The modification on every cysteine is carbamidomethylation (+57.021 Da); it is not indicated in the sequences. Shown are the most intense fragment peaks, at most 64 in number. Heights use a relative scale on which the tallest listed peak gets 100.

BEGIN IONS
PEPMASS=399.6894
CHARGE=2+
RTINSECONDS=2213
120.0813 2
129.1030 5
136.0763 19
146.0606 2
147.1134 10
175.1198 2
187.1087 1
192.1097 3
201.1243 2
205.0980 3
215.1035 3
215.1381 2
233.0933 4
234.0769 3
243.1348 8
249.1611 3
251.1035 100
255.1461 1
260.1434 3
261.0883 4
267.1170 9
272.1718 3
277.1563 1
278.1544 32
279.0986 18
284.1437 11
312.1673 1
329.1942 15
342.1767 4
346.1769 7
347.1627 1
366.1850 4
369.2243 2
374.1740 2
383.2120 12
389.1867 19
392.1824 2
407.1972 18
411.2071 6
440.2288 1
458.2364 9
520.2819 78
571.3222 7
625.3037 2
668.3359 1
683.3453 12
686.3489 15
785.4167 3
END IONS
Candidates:
1) N[Deamidated]YIEMK	80%
2) N[Deamidated]YLEMK	15%
These differ only by I and L, which have the same mass.
Peak annotations (top candidate): y1-H2O (129.1030); imm(Y) (136.0763); y1 (147.1134); IE-CO internal (215.1381); IE internal (243.1348); YI-CO internal (249.1611); a2 (251.1035); y2-H2O (260.1434); b2-H2O (261.0883); YI internal (277.1563); y2 (278.1544); b2 (279.0986); y5++ (342.1767); b3-H2O (374.1740); y3-H2O (389.1867); b3 (392.1824); y3 (407.1972); y4 (520.2819); y5 (683.3453)

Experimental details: The material is from Homo sapiens. Enzyme: trypsin. Frag. method: HCD.